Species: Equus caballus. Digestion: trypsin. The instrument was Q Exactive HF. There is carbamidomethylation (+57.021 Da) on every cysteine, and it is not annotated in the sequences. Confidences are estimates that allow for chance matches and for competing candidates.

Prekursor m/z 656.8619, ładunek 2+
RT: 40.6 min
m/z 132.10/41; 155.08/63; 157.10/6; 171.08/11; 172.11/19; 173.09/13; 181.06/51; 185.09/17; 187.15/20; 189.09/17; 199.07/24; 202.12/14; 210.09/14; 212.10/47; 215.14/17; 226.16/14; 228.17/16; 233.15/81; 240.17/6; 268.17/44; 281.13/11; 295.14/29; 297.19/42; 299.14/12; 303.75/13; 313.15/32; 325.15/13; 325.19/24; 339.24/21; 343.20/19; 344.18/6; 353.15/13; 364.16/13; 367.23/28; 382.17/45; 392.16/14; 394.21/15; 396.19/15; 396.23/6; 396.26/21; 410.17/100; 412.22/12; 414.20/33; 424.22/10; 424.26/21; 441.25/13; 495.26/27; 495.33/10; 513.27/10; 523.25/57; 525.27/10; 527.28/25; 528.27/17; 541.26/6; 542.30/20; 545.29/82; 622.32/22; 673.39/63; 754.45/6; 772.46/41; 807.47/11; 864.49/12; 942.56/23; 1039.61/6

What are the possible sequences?
ESGPGLVKPSQTL
Reliability: high, 99%
Alternative assignments: nothing close

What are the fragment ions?
132.10  y1
233.15  y2
545.29  y5
673.39  y6
772.46  y7
942.56  y9
1039.61  y10
541.26  b6
215.14  y2-18
343.20  y3-18
344.18  y3-17
527.28  y5-18
528.27  y5-17
754.45  y7-18
199.07  b2-18
353.15  b4-18
410.17  b5-18
523.25  b6-18
622.32  b7-18
189.09  a2
513.27  a6
155.08  internal GP
157.10  internal PS-28
185.09  internal PS
212.10  internal GPG
226.16  internal KP
228.17  internal VK
268.17  internal PGL
295.14  internal PSQ-18
299.14  internal SGPG
313.15  internal PSQ
325.19  internal GPGL
367.23  internal PGLV
414.20  internal PSQT
441.25  internal KPSQ
495.33  internal PGLVK

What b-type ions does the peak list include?
b6.

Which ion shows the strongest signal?
What appears at m/z 410.17 is b5-18, namely the first 5 residues (ESGPG), charge 1+ after loss of water.

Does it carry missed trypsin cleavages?
Missed cleavages: none.

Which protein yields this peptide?
Ig mu chain C region (IGHM, A0A3Q2H908), residues 25 to 37; it is shared, with other genes numbering 5.